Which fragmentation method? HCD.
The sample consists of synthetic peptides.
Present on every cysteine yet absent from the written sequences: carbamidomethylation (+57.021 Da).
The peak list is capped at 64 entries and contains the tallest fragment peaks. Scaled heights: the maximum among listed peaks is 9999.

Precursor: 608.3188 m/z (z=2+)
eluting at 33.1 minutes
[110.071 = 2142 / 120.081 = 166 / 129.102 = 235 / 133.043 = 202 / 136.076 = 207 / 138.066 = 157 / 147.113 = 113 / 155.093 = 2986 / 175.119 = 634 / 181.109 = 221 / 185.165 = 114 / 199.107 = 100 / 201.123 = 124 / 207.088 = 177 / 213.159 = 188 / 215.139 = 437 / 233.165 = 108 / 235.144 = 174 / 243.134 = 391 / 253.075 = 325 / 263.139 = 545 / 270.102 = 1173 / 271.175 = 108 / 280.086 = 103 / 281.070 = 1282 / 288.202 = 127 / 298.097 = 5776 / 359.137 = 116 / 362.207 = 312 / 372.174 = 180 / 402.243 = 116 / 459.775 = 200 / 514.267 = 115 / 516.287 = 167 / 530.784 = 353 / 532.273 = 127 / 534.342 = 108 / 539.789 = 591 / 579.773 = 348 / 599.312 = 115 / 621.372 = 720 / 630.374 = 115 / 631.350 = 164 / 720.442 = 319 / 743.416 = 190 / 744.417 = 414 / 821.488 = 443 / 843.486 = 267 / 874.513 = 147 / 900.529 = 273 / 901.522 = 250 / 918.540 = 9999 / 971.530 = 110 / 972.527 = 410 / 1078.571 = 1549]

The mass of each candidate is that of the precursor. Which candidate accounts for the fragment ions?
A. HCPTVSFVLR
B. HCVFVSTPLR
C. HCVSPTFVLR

Best fit: A

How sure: almost certain, 99%
Annotated peaks: {"110.071": "immonium H", "120.081": "immonium F", "133.043": "immonium C(cam)", "175.119": "y_1", "185.165": "VL-CO internal", "199.107": "PT internal", "201.123": "TV internal", "213.159": "VL internal", "270.102": "a_2", "271.175": "y_2-NH3", "280.086": "b_2-H2O", "288.202": "y_2", "298.097": "b_2", "359.137": "CPT internal", "402.243": "y_7-H2O 2+", "459.775": "y_8 2+", "530.784": "y_9-H2O 2+", "532.273": "PTVSF internal", "534.342": "y_4", "539.789": "y_9 2+", "599.312": "p-H2O 2+", "621.372": "y_5", "720.442": "y_6", "821.488": "y_7", "900.529": "y_8-H2O", "901.522": "y_8-NH3", "918.540": "y_8", "1078.571": "y_9"}
Apparently also in the isolation window: LEEVNLNNIR, 2+, precursor 607.33. Ions: b_2 243.134, b_3 372.174, y_4 516.287, y_6 743.416, y_8 971.530